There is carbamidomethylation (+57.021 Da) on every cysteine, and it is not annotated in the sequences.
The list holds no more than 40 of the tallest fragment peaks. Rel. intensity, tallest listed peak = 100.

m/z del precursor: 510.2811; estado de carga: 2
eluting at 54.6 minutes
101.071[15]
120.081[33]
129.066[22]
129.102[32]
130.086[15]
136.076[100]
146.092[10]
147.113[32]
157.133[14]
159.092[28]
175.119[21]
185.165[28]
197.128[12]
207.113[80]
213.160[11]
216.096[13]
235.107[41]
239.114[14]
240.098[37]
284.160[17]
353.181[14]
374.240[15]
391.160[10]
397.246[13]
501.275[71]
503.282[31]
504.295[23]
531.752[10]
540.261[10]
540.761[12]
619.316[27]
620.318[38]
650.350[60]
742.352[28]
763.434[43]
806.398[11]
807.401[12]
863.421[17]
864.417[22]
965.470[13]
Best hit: QQLFENIK
Chance of being right: 0.99
Chemical formula: C46H74N12O14
Calculated monoisotopic mass: 1018.5447 Da
Precursor error: +2.8 ppm
Intensity explained: 43%
Cleavages seen: 5 of 7
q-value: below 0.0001
Neutral mass: 1018.548 Da
Residues the ladder does not order: N6-I7
Fragment assignments: a1 101.071 | imm. F 120.081 | y1-H2O 129.102 | y1-NH3 130.086 | y1 147.113 | b2-H2O 239.114 | b2-NH3 240.098 | b3-NH3 353.181 | y3 374.240 | int FEN 391.160 | prec-H2O^2+ 501.275 | y4 503.282 | y5 650.350 | b6-H2O 742.352 | y6 763.434

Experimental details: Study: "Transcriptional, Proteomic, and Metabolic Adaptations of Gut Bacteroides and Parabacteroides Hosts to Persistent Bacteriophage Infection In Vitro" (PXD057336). Digested with trypsin. The mass spectrometer used was Orbitrap Exploris 480, with HCD as the fragmentation method.